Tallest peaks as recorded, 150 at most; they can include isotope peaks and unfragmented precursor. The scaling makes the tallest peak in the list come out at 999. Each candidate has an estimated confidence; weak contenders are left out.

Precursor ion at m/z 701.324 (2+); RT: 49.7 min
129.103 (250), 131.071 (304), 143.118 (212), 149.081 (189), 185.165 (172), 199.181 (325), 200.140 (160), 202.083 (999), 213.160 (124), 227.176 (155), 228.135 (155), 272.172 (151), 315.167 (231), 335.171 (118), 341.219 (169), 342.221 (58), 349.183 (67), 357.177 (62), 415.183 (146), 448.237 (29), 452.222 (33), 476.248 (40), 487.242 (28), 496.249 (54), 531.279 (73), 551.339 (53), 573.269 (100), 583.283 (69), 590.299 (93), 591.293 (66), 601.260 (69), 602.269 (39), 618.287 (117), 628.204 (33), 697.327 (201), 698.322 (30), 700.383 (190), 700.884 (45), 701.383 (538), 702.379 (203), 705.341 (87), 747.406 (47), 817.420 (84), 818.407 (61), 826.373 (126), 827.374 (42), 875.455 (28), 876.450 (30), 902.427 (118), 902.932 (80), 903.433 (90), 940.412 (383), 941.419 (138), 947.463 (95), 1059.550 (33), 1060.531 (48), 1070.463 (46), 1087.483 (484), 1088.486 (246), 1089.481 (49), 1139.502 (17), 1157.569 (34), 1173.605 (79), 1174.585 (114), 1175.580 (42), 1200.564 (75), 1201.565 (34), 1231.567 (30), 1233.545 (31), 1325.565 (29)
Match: SNIFNENSFSSR
Est. probability: 99%
Modified residues: none
Elemental formula: C59H88N18O22
Intensity explained: 36%
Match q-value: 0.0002
Species: Plasmodium falciparum
Measured neutral mass: 1400.633 Da
Order not fixed by the main ion series: S1-N2, S10-R12
Peak annotations:
- b2, 202.083
- b3, 315.167
- y3, 349.183
- y4, 496.249
- y5, 583.283
- y6, 697.327
- y7, 826.373
- y7 isotope, 827.374
- y8, 940.412
- y8 isotope, 941.419
- y9-NH3, 1070.463
- y9, 1087.483
- y9 isotope, 1088.486
- y9 2nd isotope, 1089.481
- y10, 1200.564
- y10 isotope, 1201.565
Probably co-isolated: IINLENINTNNK, 2+, precursor 700.38. Ions: b2 227.176, b3 341.219, y4 476.248, y7 817.420, y9 1059.550

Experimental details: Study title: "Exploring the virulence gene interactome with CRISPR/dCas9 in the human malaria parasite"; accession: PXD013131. The specimen is from Plasmodium falciparum 3D7. Experimental condition: strain: 3D7. Cleavage enzyme: trypsin. Acquisition details: instrument Q Exactive HF-X, fragmentation HCD.